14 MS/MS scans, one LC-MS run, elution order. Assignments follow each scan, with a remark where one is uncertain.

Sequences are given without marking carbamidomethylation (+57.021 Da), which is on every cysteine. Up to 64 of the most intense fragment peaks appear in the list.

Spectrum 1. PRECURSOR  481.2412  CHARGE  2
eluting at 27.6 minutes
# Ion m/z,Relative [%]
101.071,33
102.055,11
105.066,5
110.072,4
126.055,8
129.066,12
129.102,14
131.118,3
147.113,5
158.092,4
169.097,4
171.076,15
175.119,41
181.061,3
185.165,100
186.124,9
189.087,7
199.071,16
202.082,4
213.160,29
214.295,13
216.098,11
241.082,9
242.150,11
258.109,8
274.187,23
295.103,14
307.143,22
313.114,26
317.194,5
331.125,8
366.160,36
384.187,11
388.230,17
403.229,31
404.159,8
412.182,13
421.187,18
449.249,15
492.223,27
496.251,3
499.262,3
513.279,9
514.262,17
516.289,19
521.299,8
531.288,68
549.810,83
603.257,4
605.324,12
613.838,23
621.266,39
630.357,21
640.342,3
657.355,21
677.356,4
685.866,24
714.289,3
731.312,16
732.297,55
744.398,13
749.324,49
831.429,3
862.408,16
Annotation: 101.071 -> immonium Q | 102.055 -> immonium E | 129.102 -> y1-H2O | 147.113 -> y1 | 185.165 -> a2 | 213.160 -> b2 | 307.143 -> y2 | 366.160 -> y6-H2O(2+) | 404.159 -> y3-NH3 | 421.187 -> y3 | 492.223 -> y4 | 603.257 -> y5-H2O | 621.266 -> y5 | 731.312 -> y6-H2O | 732.297 -> y6-NH3 | 749.324 -> y6 | 862.408 -> y7
Candidate: VLQEANCK (confident, 99%)

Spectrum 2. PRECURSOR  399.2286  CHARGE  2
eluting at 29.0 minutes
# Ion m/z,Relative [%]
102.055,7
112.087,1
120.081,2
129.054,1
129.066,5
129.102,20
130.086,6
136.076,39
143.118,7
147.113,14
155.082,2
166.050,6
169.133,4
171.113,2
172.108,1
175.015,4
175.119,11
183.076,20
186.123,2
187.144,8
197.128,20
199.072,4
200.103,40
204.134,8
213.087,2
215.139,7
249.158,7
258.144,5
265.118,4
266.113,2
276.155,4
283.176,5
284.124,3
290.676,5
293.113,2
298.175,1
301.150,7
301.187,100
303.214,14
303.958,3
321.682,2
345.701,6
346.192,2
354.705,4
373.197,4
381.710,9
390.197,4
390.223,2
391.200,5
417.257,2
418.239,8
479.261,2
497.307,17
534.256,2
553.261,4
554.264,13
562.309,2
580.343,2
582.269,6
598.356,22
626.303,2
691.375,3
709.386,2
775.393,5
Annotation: 129.102 -> y1-H2O | 130.086 -> y1-NH3 | 147.113 -> y1 | 155.082 -> internal-PG | 169.133 -> internal-PV-CO | 172.108 -> a2 | 183.076 -> b2-NH3 | 186.123 -> y2-H2O | 197.128 -> internal-PV | 200.103 -> b2 | 204.134 -> y2 | 249.158 -> y5(2+) | 283.176 -> y3-H2O | 284.124 -> b3-NH3 | 290.676 -> y6-H2O(2+) | 298.175 -> internal-TPV | 301.150 -> b3 | 301.187 -> y3 | 354.705 -> y7-H2O(2+) | 390.223 -> precursor-H2O(2+) | 479.261 -> b5-H2O | 497.307 -> y5 | 580.343 -> y6-H2O | 598.356 -> y6 | 709.386 -> y7-NH3
Candidate: AQTPVPGK (confident, 99%)

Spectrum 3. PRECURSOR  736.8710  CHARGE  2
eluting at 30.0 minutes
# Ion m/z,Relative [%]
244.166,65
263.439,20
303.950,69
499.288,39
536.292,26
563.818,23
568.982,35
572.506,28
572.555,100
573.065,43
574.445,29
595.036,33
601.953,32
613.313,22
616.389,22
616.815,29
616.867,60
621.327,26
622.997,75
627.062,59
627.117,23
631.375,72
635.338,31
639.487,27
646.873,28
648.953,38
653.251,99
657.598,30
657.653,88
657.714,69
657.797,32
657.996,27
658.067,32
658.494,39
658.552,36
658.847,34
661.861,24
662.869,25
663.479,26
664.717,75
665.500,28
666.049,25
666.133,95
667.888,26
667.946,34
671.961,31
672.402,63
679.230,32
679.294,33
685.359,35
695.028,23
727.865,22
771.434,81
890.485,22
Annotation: 244.166 -> y2 | 499.288 -> y5 | 563.818 -> y12(2+) | 621.327 -> y13(2+) | 727.865 -> precursor-H2O(2+) | 771.434 -> y8
Candidate: GSSDGGLQSGKPSAPK (probable, 90%)

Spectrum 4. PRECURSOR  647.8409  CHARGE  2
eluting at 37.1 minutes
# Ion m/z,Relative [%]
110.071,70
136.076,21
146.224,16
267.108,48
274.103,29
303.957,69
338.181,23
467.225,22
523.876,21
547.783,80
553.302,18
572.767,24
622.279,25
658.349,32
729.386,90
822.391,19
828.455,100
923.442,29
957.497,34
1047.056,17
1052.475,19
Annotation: 110.071 -> immonium H | 267.108 -> internal-HE | 338.181 -> b3 | 467.225 -> b4 | 547.783 -> y10(2+) | 658.349 -> y6 | 729.386 -> y7 | 828.455 -> y8 | 957.497 -> y9
Candidate: VTHEVAGELSPR (probable, 90%)

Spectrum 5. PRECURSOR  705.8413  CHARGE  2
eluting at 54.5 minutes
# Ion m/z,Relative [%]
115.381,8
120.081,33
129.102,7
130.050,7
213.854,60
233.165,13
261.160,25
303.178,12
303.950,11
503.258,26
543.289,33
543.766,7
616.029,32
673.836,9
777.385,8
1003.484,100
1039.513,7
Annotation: 120.081 -> immonium F | 233.165 -> a2 | 261.160 -> b2 | 543.289 -> y5 | 673.836 -> precursor-CH4SO(2+) | 777.385 -> y7 | 1003.484 -> y9
Candidate: FLM(+15.99)PEAYPSSPR (probable, 90%)

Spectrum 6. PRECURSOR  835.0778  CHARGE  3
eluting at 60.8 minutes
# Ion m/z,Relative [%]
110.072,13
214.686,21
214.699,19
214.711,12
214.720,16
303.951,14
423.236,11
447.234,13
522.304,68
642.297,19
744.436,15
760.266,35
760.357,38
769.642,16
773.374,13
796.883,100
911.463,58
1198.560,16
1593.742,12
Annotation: 110.072 -> immonium H | 423.236 -> b4 | 447.234 -> y3 | 522.304 -> b5 | 796.883 -> y14(2+) | 911.463 -> b8
Candidate: HSVVVPYEPPEAGSEYTTIHYK (possible, 60%) / anything else (possible, 40%)

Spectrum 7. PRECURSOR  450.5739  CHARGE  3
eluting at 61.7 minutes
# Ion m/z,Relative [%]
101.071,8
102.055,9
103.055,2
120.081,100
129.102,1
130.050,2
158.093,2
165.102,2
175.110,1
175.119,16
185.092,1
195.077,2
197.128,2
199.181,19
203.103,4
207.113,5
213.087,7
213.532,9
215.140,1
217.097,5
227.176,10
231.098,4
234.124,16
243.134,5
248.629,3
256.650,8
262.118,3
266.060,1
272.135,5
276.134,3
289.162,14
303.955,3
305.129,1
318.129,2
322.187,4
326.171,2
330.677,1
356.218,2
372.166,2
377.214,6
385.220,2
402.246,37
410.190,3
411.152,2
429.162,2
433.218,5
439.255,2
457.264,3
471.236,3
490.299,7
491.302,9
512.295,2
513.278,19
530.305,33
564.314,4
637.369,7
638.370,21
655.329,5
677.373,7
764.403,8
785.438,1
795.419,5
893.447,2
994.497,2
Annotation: 101.071 -> immonium Q | 102.055 -> immonium E | 120.081 -> immonium F | 158.093 -> y1-NH3 | 175.119 -> y1 | 199.181 -> a2 | 203.103 -> internal-ET-CO | 213.087 -> internal-ET-H2O | 215.140 -> internal-LE-CO | 227.176 -> b2 | 231.098 -> internal-ET | 243.134 -> internal-LE | 272.135 -> y2-NH3 | 276.134 -> internal-FQ | 289.162 -> y2 | 318.129 -> internal-TES | 330.677 -> y5-NH3(2+) | 356.218 -> b3 | 385.220 -> y3-NH3 | 402.246 -> y3 | 439.255 -> b4-H2O | 457.264 -> b4 | 512.295 -> y4-H2O | 513.278 -> y4-NH3 | 530.305 -> y4 | 655.329 -> b6-H2O | 677.373 -> y5 | 764.403 -> y6 | 893.447 -> y7 | 994.497 -> y8
Candidate: LLETESFQLNR (confident, 99%)

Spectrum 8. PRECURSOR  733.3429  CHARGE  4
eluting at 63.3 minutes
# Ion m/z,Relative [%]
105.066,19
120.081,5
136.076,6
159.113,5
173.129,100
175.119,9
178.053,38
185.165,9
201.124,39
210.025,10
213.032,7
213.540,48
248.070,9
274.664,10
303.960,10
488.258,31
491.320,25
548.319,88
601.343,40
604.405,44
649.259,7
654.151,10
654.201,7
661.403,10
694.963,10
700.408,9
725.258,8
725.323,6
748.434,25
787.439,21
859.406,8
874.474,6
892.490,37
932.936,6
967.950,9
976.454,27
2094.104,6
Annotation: 136.076 -> immonium Y | 173.129 -> a2 | 175.119 -> y1 | 201.124 -> b2 | 274.664 -> y4(2+) | 548.319 -> y4 | 661.403 -> y5 | 748.434 -> y6 | 874.474 -> y8-H2O | 892.490 -> y8
Candidate: SLDSAETYSQHAQSLDGTM(+15.99)GSSIPLYR (possible, 60%) / anything else (possible, 40%)

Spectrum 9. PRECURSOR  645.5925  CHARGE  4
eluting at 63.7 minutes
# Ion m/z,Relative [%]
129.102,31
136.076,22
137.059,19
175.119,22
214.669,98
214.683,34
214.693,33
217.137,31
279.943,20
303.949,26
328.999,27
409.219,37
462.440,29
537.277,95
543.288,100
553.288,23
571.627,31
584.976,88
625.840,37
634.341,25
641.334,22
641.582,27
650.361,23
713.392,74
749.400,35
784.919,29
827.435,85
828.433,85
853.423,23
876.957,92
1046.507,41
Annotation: 129.102 -> y1-H2O | 543.288 -> b5 | 584.976 -> y17(3+) | 634.341 -> y6 | 641.334 -> precursor-NH3(4+) | 641.582 -> precursor-NH3(4+) 13C | 713.392 -> b7 | 749.400 -> y14(2+) | 784.919 -> y15(2+) | 827.435 -> b8 | 828.433 -> y16(2+) | 876.957 -> y17(2+)
Candidate: RGSLELGNPSAAHLGDELKEVSTAK (probable, 90%)

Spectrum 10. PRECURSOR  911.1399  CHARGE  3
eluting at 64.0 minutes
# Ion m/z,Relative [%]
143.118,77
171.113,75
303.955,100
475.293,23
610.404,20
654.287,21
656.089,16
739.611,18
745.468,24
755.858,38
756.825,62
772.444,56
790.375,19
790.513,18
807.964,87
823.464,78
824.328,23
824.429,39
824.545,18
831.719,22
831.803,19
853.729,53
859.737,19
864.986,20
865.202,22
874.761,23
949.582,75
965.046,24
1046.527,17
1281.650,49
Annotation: 143.118 -> a2 | 171.113 -> b2 | 475.293 -> y8(2+) | 610.404 -> y5 | 807.964 -> y14(2+) | 864.986 -> y15(2+) | 949.582 -> y8 | 965.046 -> y17(2+)
Candidate: AVEDEQMTVNPPEKVDPELPKPLR (probable, 90%)

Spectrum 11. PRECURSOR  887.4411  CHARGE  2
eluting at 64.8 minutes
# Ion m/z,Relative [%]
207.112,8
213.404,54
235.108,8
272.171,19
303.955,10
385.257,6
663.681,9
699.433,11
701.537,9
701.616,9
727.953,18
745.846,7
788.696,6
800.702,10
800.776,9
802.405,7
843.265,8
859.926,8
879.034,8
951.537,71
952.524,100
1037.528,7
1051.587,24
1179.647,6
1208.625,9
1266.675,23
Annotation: 207.112 -> a2 | 235.108 -> b2 | 272.171 -> y2 | 385.257 -> y3
Candidate: SFSMMGHAEQLGLIPR (possible, 60%) / anything else (possible, 40%)

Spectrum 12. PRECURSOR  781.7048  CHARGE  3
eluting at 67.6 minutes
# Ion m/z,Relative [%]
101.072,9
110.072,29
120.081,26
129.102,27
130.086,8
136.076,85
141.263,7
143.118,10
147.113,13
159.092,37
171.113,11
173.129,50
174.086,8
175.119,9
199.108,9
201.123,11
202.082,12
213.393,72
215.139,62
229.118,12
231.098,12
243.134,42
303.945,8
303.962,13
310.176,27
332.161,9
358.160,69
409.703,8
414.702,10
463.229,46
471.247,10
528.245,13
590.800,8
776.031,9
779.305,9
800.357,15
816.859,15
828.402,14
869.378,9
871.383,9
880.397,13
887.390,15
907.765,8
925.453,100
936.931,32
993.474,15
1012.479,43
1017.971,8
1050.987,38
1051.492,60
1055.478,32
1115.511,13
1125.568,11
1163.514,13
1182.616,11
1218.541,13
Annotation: 110.072 -> immonium H | 136.076 -> immonium Y | 159.092 -> immonium W | 173.129 -> internal-LS-CO | 175.119 -> y1 | 201.123 -> internal-LS | 229.118 -> internal-ID | 332.161 -> internal-PAY | 414.702 -> y7(2+) | 463.229 -> y8(2+) | 528.245 -> b10(2+) | 776.031 -> precursor-NH3(3+) | 800.357 -> b7 | 828.402 -> y7 | 869.378 -> b8-H2O | 887.390 -> b8 | 925.453 -> y8 | 1012.479 -> y9 | 1055.478 -> b10 | 1125.568 -> y10 | 1218.541 -> b11
Candidate: HIDSSPYSPAYLSPPPESGWR (probable, 90%)

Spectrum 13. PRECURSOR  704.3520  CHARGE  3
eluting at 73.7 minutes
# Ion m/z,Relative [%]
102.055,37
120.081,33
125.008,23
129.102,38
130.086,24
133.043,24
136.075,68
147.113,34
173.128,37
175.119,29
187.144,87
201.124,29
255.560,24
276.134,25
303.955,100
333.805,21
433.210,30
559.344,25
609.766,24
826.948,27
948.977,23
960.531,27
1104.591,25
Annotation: 102.055 -> immonium E | 129.102 -> y1-H2O | 130.086 -> y1-NH3 | 133.043 -> immonium C(cam) | 147.113 -> y1 | 187.144 -> y3(2+) | 433.210 -> b4 | 559.344 -> y5 | 960.531 -> y9 | 1104.591 -> y11
Candidate: TALM(+15.99)LACETGSSNTVDALIK (probable, 90%)

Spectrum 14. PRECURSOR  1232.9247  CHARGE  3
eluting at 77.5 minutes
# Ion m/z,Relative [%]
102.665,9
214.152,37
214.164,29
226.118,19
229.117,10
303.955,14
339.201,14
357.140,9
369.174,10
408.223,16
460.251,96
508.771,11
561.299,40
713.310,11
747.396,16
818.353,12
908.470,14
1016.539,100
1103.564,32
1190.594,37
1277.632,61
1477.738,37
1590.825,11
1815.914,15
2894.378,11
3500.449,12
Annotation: 226.118 -> internal-PQ | 229.117 -> b2 | 339.201 -> internal-PQL | 369.174 -> b4-H2O | 460.251 -> y4 | 508.771 -> y10(2+) | 561.299 -> y5 | 713.310 -> b8-H2O | 747.396 -> y7 | 818.353 -> b9 | 908.470 -> y18(2+) | 1016.539 -> y10 | 1103.564 -> y11 | 1190.594 -> y12 | 1277.632 -> y13 | 1477.738 -> y15 | 1590.825 -> y16 | 1815.914 -> y18
Candidate: DISASEGASPASLM(+15.99)AMGTTSPQLSLSSSPTASVTPSTR (possible, 60%) / DISASEGASPASLMAM(+15.99)GTTSPQLSLSSSPTASVTPSTR (unlikely, 30%)

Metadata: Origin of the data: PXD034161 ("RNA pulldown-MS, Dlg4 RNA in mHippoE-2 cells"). This one is from Mus musculus. The study seeks RNA-binding proteins that prefer m6A-modified RNA, using a biotinylated RNA bait from a known m6A site in the Dlg4 (PSD-95) mRNA 3'-UTR. Lysates of a mouse hippocampal cell line were pulled down with m6A-RNA, unmodified A-RNA or no RNA, and the eluates were compared by proteomics. Sample conditions: strain: mHippoE-2; material: hippocampal cell line lysate; extract: RNA pulldown, streptavidin-agarose, biotin elution. Proteolytic enzyme: trypsin. The data come from Q Exactive HF.